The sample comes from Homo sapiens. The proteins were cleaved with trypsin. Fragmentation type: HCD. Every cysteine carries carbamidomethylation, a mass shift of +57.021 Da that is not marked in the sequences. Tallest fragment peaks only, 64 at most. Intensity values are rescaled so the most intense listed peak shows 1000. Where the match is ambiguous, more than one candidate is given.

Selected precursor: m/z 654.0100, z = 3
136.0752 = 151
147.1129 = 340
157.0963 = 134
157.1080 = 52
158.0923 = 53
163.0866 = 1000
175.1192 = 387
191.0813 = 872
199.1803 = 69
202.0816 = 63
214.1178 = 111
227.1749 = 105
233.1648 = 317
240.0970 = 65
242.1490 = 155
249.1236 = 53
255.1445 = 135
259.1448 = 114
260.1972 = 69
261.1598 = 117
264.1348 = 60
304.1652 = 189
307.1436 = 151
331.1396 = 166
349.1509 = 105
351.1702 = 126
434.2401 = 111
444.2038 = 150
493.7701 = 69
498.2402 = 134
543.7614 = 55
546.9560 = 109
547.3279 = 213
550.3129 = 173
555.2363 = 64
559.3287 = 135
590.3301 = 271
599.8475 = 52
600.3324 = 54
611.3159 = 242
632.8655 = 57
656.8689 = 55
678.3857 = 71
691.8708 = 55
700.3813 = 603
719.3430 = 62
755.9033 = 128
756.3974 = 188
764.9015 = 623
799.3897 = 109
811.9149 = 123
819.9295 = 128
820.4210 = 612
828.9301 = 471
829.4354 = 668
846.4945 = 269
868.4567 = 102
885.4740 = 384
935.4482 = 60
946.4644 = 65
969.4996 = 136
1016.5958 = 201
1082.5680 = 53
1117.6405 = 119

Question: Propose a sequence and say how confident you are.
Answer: (carb)-FLQESNVLYQHNLRR
Chance of being right: 99%

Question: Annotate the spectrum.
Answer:
a1: 163.09
b1: 191.08
y13++ M+1: 829.44
y12++: 764.90
y13-NH3++: 820.42
y11++: 700.38
y13++: 828.93
y1: 175.12
y14++: 885.47
b2: 304.17
y12-NH3++: 756.40
y8++: 550.31
int. LQ: 242.15
Imm-Y: 136.08
y7-NH3: 969.50
y13-H2O++: 819.93
y12-H2O++: 755.90
int. NV: 214.12
y5-NH3: 678.39
y7++: 493.77
int. SN: 202.08
y11-NH3++: 691.87
y10++: 656.87
y1-NH3: 158.09
y1-H2O: 157.11
y9++: 599.85

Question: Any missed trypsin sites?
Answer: No cut occurred after R14, so the count is 1.

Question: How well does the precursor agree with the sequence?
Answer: theoretical_mz=654.0098; error=+0.3 ppm.

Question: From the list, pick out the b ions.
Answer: b1 and b2.